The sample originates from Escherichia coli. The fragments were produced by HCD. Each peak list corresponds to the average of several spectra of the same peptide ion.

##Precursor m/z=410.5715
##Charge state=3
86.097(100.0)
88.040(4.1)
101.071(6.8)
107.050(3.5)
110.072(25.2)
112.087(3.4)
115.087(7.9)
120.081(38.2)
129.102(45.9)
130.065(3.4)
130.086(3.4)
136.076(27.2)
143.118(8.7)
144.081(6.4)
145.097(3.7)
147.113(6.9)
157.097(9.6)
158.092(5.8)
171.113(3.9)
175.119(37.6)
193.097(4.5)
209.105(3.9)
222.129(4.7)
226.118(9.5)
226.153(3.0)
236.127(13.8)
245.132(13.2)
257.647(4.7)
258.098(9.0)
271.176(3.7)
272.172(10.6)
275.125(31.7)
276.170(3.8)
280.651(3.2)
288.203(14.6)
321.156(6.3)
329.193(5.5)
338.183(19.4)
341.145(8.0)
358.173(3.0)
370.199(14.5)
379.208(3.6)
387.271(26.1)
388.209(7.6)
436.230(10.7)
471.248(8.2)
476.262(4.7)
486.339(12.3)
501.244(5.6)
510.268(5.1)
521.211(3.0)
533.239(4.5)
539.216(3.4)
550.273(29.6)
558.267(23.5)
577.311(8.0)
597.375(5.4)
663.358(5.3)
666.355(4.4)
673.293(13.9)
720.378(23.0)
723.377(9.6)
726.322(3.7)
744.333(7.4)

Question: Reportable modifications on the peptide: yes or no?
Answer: Modifications to report: none.

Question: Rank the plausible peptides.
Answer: FKPQDQVVLR
Conf.: 0.99

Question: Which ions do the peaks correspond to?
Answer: {"immonium L/I": 86.097, "immonium D": 88.040, "immonium Q": 101.071, "immonium R-17": 112.087, "immonium F": 120.081, "y1-17": 158.092, "y1": 175.119, "y2-17": 271.176, "b2": 276.170, "y2": 288.203, "internal PQD": 341.145, "y3": 387.271, "y4": 486.339, "y5-17": 597.375}